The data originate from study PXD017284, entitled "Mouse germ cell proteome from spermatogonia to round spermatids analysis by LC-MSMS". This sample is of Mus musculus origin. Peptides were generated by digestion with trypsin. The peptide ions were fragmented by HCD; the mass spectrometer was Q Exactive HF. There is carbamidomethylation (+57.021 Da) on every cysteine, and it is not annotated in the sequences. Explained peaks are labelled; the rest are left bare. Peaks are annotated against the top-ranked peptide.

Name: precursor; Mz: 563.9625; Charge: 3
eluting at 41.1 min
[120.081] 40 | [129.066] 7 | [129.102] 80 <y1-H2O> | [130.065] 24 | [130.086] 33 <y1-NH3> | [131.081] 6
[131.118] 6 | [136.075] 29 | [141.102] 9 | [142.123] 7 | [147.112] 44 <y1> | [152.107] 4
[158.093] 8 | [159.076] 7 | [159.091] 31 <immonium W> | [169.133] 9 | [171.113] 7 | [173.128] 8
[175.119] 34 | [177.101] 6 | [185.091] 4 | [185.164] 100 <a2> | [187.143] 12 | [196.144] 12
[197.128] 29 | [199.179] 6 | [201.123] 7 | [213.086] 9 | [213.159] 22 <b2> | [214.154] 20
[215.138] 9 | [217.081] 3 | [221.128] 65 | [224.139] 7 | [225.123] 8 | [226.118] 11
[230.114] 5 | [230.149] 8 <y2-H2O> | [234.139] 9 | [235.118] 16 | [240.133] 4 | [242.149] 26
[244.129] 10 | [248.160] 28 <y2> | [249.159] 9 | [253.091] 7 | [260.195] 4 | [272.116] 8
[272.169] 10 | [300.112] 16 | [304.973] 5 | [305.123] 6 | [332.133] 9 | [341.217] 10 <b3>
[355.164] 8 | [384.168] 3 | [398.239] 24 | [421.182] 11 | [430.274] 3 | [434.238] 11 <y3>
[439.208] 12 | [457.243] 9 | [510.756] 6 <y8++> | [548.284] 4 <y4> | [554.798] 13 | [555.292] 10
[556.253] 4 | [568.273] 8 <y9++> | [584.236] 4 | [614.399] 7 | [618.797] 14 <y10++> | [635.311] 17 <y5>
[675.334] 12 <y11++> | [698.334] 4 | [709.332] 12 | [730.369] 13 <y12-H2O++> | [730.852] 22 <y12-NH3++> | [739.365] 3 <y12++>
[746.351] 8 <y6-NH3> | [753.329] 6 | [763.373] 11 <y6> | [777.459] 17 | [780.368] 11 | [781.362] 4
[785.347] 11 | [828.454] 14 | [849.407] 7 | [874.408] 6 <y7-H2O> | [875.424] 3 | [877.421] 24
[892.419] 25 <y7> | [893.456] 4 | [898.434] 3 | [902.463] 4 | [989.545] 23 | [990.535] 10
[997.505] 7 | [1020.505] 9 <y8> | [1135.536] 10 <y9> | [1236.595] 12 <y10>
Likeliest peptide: VIQLTDKEQSNWTK 99%
Modifications: none
Calculated mass: 1688.8733 Da
Backbone bonds with an ion: 12 of 13
Protein: 5'-3' exoribonuclease 1 (Xrn1, P97789)
Measured neutral mass: 1688.866 Da
Likely also present: HPDYAILAAR [z=2] - 175.12 y1, 235.12 b2, 430.27 y4, 614.40 y6, 777.46 y7, 989.55 y9